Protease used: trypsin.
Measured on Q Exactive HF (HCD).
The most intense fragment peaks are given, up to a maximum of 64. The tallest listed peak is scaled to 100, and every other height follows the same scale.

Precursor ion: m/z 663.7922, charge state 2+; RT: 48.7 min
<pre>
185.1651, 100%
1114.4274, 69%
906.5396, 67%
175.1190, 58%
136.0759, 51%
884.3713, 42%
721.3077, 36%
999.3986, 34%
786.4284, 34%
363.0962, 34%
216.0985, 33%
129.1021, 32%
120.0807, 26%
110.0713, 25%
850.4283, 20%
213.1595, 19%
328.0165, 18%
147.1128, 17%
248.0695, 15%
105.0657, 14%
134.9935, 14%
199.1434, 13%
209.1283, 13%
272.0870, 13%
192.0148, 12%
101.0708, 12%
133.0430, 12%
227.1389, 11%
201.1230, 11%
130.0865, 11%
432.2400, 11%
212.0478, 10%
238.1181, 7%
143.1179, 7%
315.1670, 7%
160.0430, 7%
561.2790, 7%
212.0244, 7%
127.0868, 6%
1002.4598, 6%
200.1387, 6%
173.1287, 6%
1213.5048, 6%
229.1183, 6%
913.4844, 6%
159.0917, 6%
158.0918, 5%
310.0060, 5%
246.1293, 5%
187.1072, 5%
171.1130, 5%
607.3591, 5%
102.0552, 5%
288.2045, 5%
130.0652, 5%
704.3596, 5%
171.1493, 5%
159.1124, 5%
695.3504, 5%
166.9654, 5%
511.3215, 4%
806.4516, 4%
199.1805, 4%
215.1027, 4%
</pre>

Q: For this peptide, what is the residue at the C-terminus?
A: Arginine [R].

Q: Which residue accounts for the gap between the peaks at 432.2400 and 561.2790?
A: Spacing 129.0390 -> glutamate (E), residue mass 129.0426.

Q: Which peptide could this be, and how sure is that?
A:
#1 LVDN[+0.9840]YC[+57.0215]EAWR (prob. 0.99)

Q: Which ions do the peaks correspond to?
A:
102.0552  imm E
133.0430  imm C(cam)
136.0759  imm Y
158.0918  y1-NH3
159.0917  imm W
175.1190  y1
185.1651  a2
187.1072  internal VD-CO
213.1595  b2
215.1027  internal VD
432.2400  y3
561.2790  y4
721.3077  y5
884.3713  y6
999.3986  y7
1114.4274  y8
1213.5048  y9